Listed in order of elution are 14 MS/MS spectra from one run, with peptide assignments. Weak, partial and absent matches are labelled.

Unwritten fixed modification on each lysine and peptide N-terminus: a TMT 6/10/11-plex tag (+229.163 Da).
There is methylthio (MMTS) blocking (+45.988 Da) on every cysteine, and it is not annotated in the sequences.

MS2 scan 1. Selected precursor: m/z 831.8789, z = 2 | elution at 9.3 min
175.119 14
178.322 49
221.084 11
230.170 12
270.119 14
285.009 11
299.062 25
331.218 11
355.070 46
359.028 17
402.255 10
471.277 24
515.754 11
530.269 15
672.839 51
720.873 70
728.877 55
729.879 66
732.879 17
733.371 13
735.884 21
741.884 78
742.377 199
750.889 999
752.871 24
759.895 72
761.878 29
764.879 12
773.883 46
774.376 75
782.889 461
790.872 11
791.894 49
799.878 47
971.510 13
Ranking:
#1 TAS(ph)GGRTEQGM(ox)SR: likely
#2 TASGGRT(ph)EQGM(ox)SR: unlikely
#3 TASGGRTEQGM(ox)S(ph)R: unlikely
Source protein: Serine/threonine-protein kinase TAO1 (Taok1, Q5F2E8)
Protein positions: 972-984
Protein's organism: Mus musculus
Explained peaks (top candidate): 175.119 (y(1)), 230.170 (whole tag), 331.218 (b(1)), 402.255 (b(2)), 471.277 (b(3)-98), 530.269 (y(5)-64), 782.889 (p-98^2+), 799.878 (p-64^2+), 971.510 (b(8)-98)

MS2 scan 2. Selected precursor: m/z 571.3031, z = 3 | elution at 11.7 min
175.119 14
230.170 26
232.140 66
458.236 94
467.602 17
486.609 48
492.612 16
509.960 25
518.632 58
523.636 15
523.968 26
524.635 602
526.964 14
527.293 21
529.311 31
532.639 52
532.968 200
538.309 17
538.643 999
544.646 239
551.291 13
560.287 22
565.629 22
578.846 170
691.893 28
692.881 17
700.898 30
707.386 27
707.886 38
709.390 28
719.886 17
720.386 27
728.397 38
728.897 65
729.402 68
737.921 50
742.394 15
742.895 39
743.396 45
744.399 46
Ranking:
#1 NSERKT(ph)PEGR: probable
Explained intensity: 43%
Residues the ladder does not order: N1-E3, R4-T6, P7-E8
Explained peaks: 175.119 (y(1)), 230.170 (whole tag), 232.140 (y(2)), 458.236 (y(4)), 538.643 (p-98^3+), 560.287 (b(3)), 565.629 (p-17^3+), 578.846 (b(6)-98^2+), 691.893 (b(8)-98^2+)

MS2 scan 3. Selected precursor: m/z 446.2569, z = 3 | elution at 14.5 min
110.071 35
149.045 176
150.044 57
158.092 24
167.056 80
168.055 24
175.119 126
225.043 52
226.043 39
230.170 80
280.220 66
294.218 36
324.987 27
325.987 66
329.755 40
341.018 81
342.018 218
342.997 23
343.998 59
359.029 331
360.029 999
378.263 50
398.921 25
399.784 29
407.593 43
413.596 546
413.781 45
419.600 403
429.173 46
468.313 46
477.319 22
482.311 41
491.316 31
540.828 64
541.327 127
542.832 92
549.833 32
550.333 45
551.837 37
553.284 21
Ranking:
#1 KVS(ph)AHTR: confident
Explained intensity: 23%
Source protein: Caveolae-associated protein 2 (Cavin2, Q63918)
Protein positions: 120-126
Protein's organism: Mus musculus
Residues the ladder does not order: V2-T6
Explained peaks: 110.071 (imm H), 158.092 (y(1)-17), 175.119 (y(1)), 230.170 (whole tag), 294.218 (b(1)^2+), 378.263 (b(3)-98^2+), 413.596 (p-98^3+), 413.781 (b(4)-98^2+), 482.311 (b(5)-98^2+), 553.284 (y(5)-98)

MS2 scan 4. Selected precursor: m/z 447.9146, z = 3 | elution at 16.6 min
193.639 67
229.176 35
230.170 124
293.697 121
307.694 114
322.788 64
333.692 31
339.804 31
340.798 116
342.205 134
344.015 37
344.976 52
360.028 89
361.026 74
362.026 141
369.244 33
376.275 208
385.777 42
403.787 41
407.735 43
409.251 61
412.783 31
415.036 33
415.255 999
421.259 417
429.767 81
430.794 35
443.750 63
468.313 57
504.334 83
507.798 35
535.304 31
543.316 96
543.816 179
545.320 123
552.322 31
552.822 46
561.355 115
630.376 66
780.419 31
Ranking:
#1 RVES(ph)GGAK: confident
Explained intensity: 47%
Source protein: Protein CASC3 (Casc3, Q8K3W3)
Protein positions: 62-69
Protein's organism: Mus musculus
Residues the ladder does not order: V2-E3, G6-A7
Explained peaks: 193.639 (b(1)^2+), 230.170 (whole tag), 307.694 (b(3)^2+), 342.205 (b(4)-98^2+), 376.275 (y(1)), 415.255 (p-98^3+), 468.313 (b(2)-17), 504.334 (y(3)), 561.355 (y(4)), 630.376 (y(5)-98)

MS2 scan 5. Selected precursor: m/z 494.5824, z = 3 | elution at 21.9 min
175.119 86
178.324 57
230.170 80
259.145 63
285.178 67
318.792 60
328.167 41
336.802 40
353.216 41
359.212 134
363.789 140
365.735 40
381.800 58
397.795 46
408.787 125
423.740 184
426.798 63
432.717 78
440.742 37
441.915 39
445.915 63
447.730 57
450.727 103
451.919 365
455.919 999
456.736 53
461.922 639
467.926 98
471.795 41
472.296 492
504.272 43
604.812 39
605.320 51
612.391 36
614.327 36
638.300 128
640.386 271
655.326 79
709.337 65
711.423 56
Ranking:
#1 ELPAASS(ph)GRER: likely
#2 ELPAAS(ph)SGRER: unlikely
Source protein: Cardiomyopathy-associated protein 5 (Cmya5, Q70KF4)
Protein positions: 1487-1497
Protein's organism: Mus musculus
Explained peaks (top candidate): 175.119 (y(1)), 230.170 (whole tag), 259.145 (y(4)^2+), 353.216 (int. LPAA), 359.212 (b(1)), 456.736 (y(9)-98^2+), 461.922 (p-98^3+), 472.296 (b(2)), 605.320 (b(10)-98^2+), 612.391 (a(4)), 640.386 (b(4)), 711.423 (b(5))

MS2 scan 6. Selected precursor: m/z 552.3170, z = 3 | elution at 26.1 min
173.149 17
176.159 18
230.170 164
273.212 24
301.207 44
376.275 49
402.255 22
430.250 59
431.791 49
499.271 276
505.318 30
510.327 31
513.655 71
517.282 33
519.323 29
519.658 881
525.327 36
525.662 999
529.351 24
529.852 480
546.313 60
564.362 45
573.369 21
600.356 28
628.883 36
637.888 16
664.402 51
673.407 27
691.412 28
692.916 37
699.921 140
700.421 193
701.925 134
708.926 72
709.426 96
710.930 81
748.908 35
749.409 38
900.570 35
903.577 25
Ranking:
#1 AES(ph)PVKEK: confident
Explained intensity: 49%
Source protein: Neurofilament medium polypeptide (Nefm, P08553)
Protein positions: 667-674
Protein's organism: Mus musculus
Residues the ladder does not order: P4-V5
Explained peaks: 230.170 (whole tag), 273.212 (a(1)), 301.207 (b(1)), 376.275 (y(1)), 402.255 (a(2)), 430.250 (b(2)), 431.791 (y(3)^2+), 499.271 (b(3)-98), 505.318 (y(2)), 519.658 (p-98^3+), 529.852 (y(5)^2+), 546.313 (p-18^3+), 564.362 (y(6)-98^2+), 628.883 (y(7)-98^2+)

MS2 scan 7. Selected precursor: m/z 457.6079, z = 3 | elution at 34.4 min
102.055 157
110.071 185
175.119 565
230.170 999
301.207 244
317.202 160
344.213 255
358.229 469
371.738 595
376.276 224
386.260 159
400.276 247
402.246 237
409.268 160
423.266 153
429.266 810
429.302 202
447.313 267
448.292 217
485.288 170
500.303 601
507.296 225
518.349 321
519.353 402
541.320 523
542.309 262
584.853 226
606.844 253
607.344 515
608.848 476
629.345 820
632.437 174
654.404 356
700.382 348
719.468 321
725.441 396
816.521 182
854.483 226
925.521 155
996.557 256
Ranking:
#1 QAAEAIRNLR: confident
Explained intensity: 60%
Source protein: Myosin-4 (Myh4, Q5SX39)
Protein positions: 1639-1648
Protein's organism: Mus musculus
Residues the ladder does not order: I6-R7
Explained peaks: 102.055 (imm E), 175.119 (y(1)), 230.170 (whole tag), 358.229 (b(1)), 371.738 (y(6)^2+), 402.246 (y(3)), 429.266 (b(2)), 485.288 (b(7)^2+), 500.303 (b(3)), 507.296 (y(9)^2+), 541.320 (y(4)-17), 542.309 (b(8)^2+), 629.345 (b(4)), 654.404 (y(5)-17), 700.382 (b(5)), 725.441 (y(6)-17), 854.483 (y(7)-17), 925.521 (y(8)-17), 996.557 (y(9)-17)

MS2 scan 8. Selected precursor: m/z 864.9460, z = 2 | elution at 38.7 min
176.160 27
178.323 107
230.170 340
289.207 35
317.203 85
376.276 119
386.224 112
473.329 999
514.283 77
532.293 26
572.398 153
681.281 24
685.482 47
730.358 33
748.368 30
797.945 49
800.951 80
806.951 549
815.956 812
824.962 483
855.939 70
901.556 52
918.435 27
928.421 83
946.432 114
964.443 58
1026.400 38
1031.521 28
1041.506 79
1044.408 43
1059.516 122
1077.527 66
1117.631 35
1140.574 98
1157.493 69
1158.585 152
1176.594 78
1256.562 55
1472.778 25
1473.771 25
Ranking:
#1 SS(ph)QSESEIVPK: probable
#2 SSQS(ph)ESEIVPK: unlikely
Explained intensity: 65%
Source protein: HBS1-like protein (Hbs1l, Q69ZS7)
Protein positions: 147-157
Protein's organism: Mus musculus
Residues the ladder does not order: S2-Q3, S4-E5, S6-E7
Explained peaks (top candidate): 230.170 (whole tag), 289.207 (a(1)), 317.203 (b(1)), 376.276 (y(1)), 386.224 (b(2)-98), 473.329 (y(2)), 514.283 (b(3)-98), 572.398 (y(3)), 681.281 (b(4)-18), 685.482 (y(4)), 730.358 (b(5)-98), 815.956 (p-98^2+), 855.939 (p-18^2+), 901.556 (y(6)), 946.432 (b(7)-98), 1026.400 (b(7)-18), 1044.408 (b(7)), 1059.516 (b(8)-98), 1117.631 (y(8)), 1157.493 (b(8)), 1158.585 (b(9)-98), 1256.562 (b(9))

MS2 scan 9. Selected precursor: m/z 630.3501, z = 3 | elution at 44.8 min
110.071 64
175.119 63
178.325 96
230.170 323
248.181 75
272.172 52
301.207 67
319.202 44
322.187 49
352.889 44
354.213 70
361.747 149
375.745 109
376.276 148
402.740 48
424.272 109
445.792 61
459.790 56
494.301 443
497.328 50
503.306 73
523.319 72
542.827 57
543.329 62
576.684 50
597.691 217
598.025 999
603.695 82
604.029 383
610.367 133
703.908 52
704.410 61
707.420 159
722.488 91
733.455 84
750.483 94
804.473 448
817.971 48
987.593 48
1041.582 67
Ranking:
#1 RPGPLPAS(ph)PPPQLPR: confident
Explained intensity: 55%
Source protein: Homeobox protein cut-like 1 (Cux1, P53564)
Protein positions: 420-434
Protein's organism: Mus musculus
Residues the ladder does not order: R1-P4, P11-L13
Explained peaks: 175.119 (y(1)), 230.170 (whole tag), 272.172 (y(2)), 319.202 (b(4)^2+), 354.213 (y(6)^2+), 375.745 (b(5)^2+), 402.740 (y(7)^2+), 424.272 (b(6)^2+), 459.790 (b(7)^2+), 494.301 (b(8)-98^2+), 523.319 (b(3)-17), 542.827 (b(9)-98^2+), 543.329 (b(9)-98^2+ M+1), 597.691 (p-98^3+), 610.367 (y(5)), 703.908 (b(12)-98^2+), 704.410 (b(12)-98^2+ M+1), 707.420 (y(6)), 722.488 (a(5)), 733.455 (b(5)-17), 750.483 (b(5)), 804.473 (y(7)), 987.593 (b(8)-98), 1041.582 (y(10)-98)

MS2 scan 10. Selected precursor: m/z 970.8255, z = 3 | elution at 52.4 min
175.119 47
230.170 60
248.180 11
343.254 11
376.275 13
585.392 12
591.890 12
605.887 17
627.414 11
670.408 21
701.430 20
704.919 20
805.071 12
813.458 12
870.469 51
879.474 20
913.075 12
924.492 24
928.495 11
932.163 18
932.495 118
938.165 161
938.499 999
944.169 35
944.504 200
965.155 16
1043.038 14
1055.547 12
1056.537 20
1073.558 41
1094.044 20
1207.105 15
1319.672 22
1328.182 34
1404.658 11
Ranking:
#1 LQRPKEES(ph)SEDENEVSNILR: probable
Explained intensity: 24%
Source protein: OTU domain-containing protein 4 (Otud4, B2RRE7)
Protein positions: 1009-1028
Protein's organism: Mus musculus
Residues the ladder does not order: Q2-R3, P4-E6, S9-D11, E12-E14, V15-L19
Explained peaks: 175.119 (y(1)), 230.170 (whole tag), 343.254 (b(1)), 605.887 (b(6)^2+), 627.414 (b(3)), 670.408 (b(7)^2+), 701.430 (y(6)), 704.919 (b(8)-98^2+), 870.469 (b(11)-98^2+), 938.165 (p-98^3+), 965.155 (p-17^3+), 1055.547 (y(9)-18), 1056.537 (y(9)-17), 1073.558 (y(9)), 1404.658 (y(12))

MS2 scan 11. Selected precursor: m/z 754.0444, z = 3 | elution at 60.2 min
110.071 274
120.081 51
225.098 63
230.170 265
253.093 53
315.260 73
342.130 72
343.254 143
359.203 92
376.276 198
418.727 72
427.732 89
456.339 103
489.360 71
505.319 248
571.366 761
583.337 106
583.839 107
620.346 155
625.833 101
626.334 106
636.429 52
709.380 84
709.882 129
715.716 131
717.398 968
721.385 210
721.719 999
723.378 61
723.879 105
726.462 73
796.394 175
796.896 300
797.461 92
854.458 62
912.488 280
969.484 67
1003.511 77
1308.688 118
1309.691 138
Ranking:
#1 LLDPEDIS(ph)VDHPDEK: confident
Explained intensity: 74%
Source protein: Spectrin beta chain, non-erythrocytic 1 (Sptbn1, Q62261)
Protein positions: 250-264
Protein's organism: Mus musculus
Residues the ladder does not order: P4-E5, I7-V9
Explained peaks: 110.071 (imm H), 225.098 (int. DH-28), 230.170 (whole tag), 253.093 (int. DH), 315.260 (a(1)), 342.130 (int. DPE), 343.254 (b(1)), 359.203 (y(4)^2+), 376.276 (y(1)), 418.727 (y(5)-18^2+), 427.732 (y(5)^2+), 456.339 (b(2)), 505.319 (y(2)), 571.366 (b(3)), 620.346 (y(3)), 625.833 (y(9)-98^2+), 626.334 (y(9)-98^2+ M+1), 717.398 (y(4)), 721.385 (p-98^3+), 723.378 (b(11)-98^2+), 723.879 (b(11)-98^2+ M+1), 796.394 (y(12)-98^2+), 796.896 (y(12)-98^2+ M+1), 797.461 (b(5)), 854.458 (y(5)), 912.488 (b(6)), 969.484 (y(6)), 1308.688 (b(10)-98), 1309.691 (b(10)-98 M+1)

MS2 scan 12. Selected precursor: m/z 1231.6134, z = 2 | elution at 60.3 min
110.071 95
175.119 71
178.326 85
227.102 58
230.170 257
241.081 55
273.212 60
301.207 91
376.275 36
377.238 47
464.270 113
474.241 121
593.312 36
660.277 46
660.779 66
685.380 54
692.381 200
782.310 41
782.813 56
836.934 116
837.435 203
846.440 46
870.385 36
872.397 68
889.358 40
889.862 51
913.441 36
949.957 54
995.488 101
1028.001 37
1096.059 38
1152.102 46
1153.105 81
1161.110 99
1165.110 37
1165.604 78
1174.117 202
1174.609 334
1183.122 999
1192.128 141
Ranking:
#1 AYIDSTDS(ph)RTLLTIENANR: possible
#2 AYIDSTDSRT(ph)LLTIENANR: unlikely
#3 AYIDSTDSRTLLT(ph)IENANR: unlikely
Source protein: Titin (Ttn, A2ASS6)
Protein positions: 28020-28038
Protein's organism: Mus musculus
Explained peaks (top candidate): 175.119 (y(1)), 230.170 (whole tag), 273.212 (a(1)), 301.207 (b(1)), 464.270 (b(2)), 474.241 (y(4)), 685.380 (y(12)-98^2+), 692.381 (b(4)), 836.934 (y(15)-98^2+), 837.435 (y(15)-98^2+ M+1), 995.488 (b(7))

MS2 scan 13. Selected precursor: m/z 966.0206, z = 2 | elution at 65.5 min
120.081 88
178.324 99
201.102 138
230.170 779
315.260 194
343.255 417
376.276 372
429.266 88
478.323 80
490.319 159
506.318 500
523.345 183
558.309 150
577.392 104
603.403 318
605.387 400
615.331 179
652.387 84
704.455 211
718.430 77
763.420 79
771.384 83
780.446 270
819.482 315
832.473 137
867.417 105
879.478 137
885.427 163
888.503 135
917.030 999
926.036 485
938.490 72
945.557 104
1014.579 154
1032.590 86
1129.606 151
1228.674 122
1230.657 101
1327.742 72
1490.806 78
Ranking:
#1 LYVVDS(ph)INDLNK: confident
Explained intensity: 71%
Source protein: Leucine-rich single-pass membrane protein 1 (Lsmem1, Q3UQS2)
Protein positions: 19-30
Protein's organism: Mus musculus
Residues the ladder does not order: none
Explained peaks: 230.170 (whole tag), 315.260 (a(1)), 343.255 (b(1)), 376.276 (y(1)), 478.323 (a(2)), 490.319 (y(2)), 506.318 (b(2)), 577.392 (a(3)), 603.403 (y(3)), 605.387 (b(3)), 704.455 (b(4)), 718.430 (y(4)), 819.482 (b(5)), 832.473 (y(5)), 888.503 (b(6)-98), 917.030 (p-98^2+), 945.557 (y(6)), 1014.579 (y(7)-98), 1129.606 (y(8)-98), 1228.674 (y(9)-98), 1230.657 (b(9)-98), 1327.742 (y(10)-98), 1490.806 (y(11)-98)

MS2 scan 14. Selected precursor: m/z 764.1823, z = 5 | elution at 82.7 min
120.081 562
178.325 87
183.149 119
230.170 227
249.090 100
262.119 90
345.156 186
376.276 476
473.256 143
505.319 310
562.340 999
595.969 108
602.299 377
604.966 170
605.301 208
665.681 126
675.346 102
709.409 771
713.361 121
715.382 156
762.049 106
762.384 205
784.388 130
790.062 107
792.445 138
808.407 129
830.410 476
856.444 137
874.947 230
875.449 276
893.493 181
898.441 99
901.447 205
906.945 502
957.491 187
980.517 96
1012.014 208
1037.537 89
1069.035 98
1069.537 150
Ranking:
#1 NEELDAMMKEASGPINFTVFLT(ph)MFGEK: unlikely
#2 NEELDAMMKEAS(ph)GPINFTVFLTMFGEK: unlikely
#3 NEELDAMMKEASGPINFT(ph)VFLTMFGEK: unlikely
Explained peaks (top candidate): 120.081 (imm F), 230.170 (whole tag), 262.119 (int. NF), 376.276 (y(1)), 473.256 (b(2)), 505.319 (y(2)), 562.340 (y(3)), 602.299 (b(3)), 709.409 (y(4)), 715.382 (b(4)), 830.410 (b(5)), 901.447 (b(6))

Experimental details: Biological source: Mus musculus. Recorded for this sample: strain: C57BL/6J; material: quadriceps muscle; extract: TiO2 phosphopeptide enrichment (acetyl-lysine flow-through); sex: male; mixed groups: young, aged, aged + Corylin, pooled reference. Digestion of the proteins employed trypsin. Run on Orbitrap Fusion Lumos.